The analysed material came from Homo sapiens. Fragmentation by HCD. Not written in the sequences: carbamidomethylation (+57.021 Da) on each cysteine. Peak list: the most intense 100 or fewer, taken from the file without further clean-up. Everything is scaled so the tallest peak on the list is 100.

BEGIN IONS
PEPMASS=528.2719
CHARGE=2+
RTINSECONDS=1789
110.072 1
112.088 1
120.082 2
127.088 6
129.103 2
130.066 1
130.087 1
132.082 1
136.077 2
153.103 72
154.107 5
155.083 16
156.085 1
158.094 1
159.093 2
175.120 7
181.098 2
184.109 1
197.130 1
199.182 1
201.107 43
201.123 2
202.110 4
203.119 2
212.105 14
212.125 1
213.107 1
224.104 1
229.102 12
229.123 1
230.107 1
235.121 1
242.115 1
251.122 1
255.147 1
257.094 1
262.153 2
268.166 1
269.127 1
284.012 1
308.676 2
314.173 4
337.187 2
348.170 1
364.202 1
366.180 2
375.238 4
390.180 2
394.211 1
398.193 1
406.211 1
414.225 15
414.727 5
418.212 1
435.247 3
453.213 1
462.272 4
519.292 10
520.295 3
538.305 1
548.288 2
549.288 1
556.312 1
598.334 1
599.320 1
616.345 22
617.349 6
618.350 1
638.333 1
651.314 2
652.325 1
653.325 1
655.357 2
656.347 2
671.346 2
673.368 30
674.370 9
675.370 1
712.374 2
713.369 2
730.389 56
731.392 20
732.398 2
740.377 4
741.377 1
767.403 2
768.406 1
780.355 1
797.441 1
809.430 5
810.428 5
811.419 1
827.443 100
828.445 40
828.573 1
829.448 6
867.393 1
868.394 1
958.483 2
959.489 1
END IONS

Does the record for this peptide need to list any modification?
No reportable modification.

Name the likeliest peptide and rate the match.
PMPGGPGSLSR, probability 99%

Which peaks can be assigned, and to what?
112.088 imm R-NH3 | 127.088 internal-PG-CO | 155.083 internal-PG | 156.085 internal-PG isotope | 158.094 y1-NH3 | 175.120 y1 | 201.107 a2 | 201.123 internal-SL | 202.110 a2 isotope | 212.105 internal-PGG | 213.107 internal-PGG isotope | 224.104 internal-PGS-H2O | 229.102 b2 | 230.107 b2 isotope | 242.115 internal-PGS | 262.153 y2 | 269.127 internal-GGPG | 308.676 y6 2+ | 337.187 y7 2+ | 366.180 internal-PGGPG | 375.238 y3 | 414.225 y9 2+ | 414.727 y9 2+ isotope | 453.213 internal-PGGPGS | 462.272 y4 | 519.292 y5 | 520.295 y5 isotope | 598.334 y6-H2O | 599.320 y6-NH3 | 616.345 y6 | 617.349 y6 isotope | 618.350 y6 2nd isotope | 655.357 y7-H2O | 656.347 y7-NH3 | 673.368 y7 | 674.370 y7 isotope | 675.370 y7 2nd isotope | 712.374 y8-H2O | 713.369 y8-NH3 | 730.389 y8 | 731.392 y8 isotope | 732.398 y8 2nd isotope | 809.430 y9-H2O | 810.428 y9-H2O isotope | 827.443 y9 | 828.445 y9 isotope | 829.448 y9 2nd isotope | 958.483 y10 | 959.489 y10 isotope

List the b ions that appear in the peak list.
b2.

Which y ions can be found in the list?
y1, y2, y3, y4, y5, y6, y7, y8, y9 and y10.

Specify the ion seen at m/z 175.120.
m/z 175.120, ion y1, the last residue (R), charge 1+.